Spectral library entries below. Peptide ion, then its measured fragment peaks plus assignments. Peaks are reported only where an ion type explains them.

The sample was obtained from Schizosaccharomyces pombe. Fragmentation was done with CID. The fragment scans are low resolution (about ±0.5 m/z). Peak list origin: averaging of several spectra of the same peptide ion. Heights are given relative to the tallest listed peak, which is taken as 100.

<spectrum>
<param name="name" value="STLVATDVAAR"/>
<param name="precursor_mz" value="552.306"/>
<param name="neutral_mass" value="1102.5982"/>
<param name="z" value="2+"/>
<peak_mz>175.10 246.20 284.20 302.10 317.10 373.20 383.10 401.30 416.30 454.30 458.20 472.20 531.20 543.20 573.30 632.40 685.30 688.40 703.40 704.40 769.40 787.30 802.30 840.40 858.40 915.50 929.40</peak_mz>
<ab>2.5 10.9 9.9 5.5 6.8 6.8 2.8 19.5 5.9 5.0 8.3 13.5 20.9 100.0 4.4 33.6 5.5 4.4 64.8 3.4 3.1 5.1 26.3 6.5 12.0 8.5 4.7</ab>
<ann>"y1" "y2" "b3-H2O" "b3" "y3" "a4" "b4-H2O" "b4" "y4" "b5-H2O" "y9++" "b5" "y5" "precursor-H2O++" "b6" "y6" "y7-H2O" "b7" "y7" "y7 M+1" "b8-H2O" "b8" "y8" "b9-H2O" "b9" "y9" "b10"</ann>
</spectrum>
ID confidence: confident, 99%